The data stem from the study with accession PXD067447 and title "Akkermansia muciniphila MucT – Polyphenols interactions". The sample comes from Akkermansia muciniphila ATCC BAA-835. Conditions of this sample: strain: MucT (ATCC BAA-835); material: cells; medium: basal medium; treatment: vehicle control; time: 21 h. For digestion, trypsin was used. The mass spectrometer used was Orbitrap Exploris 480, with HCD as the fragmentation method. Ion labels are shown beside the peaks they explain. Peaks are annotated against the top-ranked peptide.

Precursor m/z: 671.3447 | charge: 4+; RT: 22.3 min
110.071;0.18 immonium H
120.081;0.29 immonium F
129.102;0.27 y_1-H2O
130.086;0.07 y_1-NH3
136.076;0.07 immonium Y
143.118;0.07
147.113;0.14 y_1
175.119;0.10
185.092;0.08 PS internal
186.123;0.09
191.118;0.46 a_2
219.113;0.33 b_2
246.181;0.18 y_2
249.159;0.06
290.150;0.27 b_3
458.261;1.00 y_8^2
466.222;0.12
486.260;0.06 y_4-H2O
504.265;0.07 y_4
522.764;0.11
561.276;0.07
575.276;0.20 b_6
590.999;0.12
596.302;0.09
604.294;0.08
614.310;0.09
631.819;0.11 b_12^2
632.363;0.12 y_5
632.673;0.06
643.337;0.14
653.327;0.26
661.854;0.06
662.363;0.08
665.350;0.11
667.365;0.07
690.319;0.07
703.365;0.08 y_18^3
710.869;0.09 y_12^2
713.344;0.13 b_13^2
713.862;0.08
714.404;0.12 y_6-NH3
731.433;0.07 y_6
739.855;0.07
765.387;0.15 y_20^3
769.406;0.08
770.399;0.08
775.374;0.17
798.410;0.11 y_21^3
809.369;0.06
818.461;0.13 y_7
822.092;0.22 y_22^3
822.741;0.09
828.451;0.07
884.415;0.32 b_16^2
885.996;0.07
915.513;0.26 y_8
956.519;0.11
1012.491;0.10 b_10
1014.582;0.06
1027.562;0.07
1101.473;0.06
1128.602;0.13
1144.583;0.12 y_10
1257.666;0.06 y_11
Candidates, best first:
* AFAVADHQTAHIYINDPSVKEEVK, 99%
Molecular formula: C120H184N32O38
Theoretical neutral mass: 2681.3449 Da
Cleavages seen: 15 of 23
Source protein: Type I phosphodiesterase/nucleotide pyrophosphatase (Amuc_0396, B2UNC3)
Protein positions: 295-318
Organism: Akkermansia muciniphila
Stretches of unproven order: A1-F2, A5-D6, H7-A10, H11-I12, N15-D16